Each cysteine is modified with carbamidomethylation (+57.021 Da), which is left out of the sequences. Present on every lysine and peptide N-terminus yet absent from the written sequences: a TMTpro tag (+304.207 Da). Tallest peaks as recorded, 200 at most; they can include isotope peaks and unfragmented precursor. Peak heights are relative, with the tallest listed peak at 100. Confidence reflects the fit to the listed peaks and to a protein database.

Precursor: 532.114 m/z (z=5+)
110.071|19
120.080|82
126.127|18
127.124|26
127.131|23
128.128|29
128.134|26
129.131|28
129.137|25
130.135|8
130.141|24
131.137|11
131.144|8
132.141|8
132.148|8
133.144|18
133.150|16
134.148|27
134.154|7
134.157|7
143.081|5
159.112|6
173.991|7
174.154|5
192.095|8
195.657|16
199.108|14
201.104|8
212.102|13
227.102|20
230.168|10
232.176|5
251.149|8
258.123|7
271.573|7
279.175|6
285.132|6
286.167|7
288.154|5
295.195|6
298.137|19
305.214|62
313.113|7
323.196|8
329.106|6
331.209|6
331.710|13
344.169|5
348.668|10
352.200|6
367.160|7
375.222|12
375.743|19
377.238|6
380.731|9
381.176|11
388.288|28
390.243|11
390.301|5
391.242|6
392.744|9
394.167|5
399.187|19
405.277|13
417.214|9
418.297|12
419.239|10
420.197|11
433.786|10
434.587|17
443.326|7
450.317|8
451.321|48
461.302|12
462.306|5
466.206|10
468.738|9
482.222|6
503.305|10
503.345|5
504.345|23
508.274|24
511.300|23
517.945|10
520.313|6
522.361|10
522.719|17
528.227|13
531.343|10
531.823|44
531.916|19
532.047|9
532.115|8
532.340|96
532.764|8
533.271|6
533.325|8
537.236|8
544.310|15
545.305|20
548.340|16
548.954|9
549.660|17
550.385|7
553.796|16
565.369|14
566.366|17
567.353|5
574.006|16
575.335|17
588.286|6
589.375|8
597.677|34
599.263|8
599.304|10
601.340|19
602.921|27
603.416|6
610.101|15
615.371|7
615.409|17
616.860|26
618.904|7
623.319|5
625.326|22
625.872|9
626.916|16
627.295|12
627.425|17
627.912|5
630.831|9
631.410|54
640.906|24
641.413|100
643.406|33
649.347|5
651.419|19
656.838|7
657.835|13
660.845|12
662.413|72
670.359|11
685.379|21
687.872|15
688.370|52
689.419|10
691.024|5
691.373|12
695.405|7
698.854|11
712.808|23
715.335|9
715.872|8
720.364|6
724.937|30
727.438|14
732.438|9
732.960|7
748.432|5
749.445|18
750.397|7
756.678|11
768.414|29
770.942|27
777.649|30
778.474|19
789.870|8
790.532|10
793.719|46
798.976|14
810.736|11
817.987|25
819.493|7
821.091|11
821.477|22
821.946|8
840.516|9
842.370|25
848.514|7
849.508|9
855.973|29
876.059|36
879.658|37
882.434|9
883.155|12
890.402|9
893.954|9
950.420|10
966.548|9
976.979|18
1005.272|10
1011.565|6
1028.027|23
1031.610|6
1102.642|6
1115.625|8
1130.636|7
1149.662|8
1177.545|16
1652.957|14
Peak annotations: y1 +K = 451.321; y2 +N = 565.369; y3 +P = 662.413; y3(2+) = 331.710; y4 +S = 749.445; y4(2+) = 375.222; y5 +V = 848.514; y8 +ATE = 1149.662; y8(2+) = 575.335; y10(2+) +PE = 688.370; b1 +L = 418.297; b3 +NV = 631.410; b4 +F = 778.474; b5 +A = 849.508; b6(2+) +K = 641.413; b10(2+) = 840.516; y2-NH3 = 548.340; y3-NH3(2+) = 323.196; y9-H2O(2+) = 630.831; a1 = 390.301; a2 = 504.345; precursor(5+) = 532.115; internal PEA = 298.137; internal PEAT = 399.187; internal PEATE = 528.227; internal PEATEV = 627.295; immonium F = 120.080; tag ion = 305.214; tag reporter = 126.127; tag reporter = 127.124; tag reporter = 127.131; tag reporter = 128.128; tag reporter = 128.134; tag reporter = 129.131; tag reporter = 129.137; tag reporter = 130.135; tag reporter = 130.141; tag reporter = 131.137; tag reporter = 131.144; tag reporter = 132.141; tag reporter = 132.148; tag reporter = 133.144; tag reporter = 133.150; tag reporter = 134.148; tag reporter = 134.154; tag reporter = 134.157
Possible peptides:
- LNVFAKPEATEVSPNK - secure
Formula: C102[13C]21H201N23[15N]6O34
Share of listed intensity explained: 34%
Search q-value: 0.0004
Source protein: Basal cell adhesion molecule (BCAM, P50895)
Organism: Homo sapiens
Precursor neutral mass: 2655.534 Da

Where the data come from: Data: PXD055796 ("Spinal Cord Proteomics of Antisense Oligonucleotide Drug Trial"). Organism: Homo sapiens. Experimental condition: run type: fraction series; material: spinal cord tissue; extract: high-pH reversed-phase peptide fraction; fraction: 28. Digested with trypsin. Which instrument and fragmentation? Orbitrap Astral and HCD.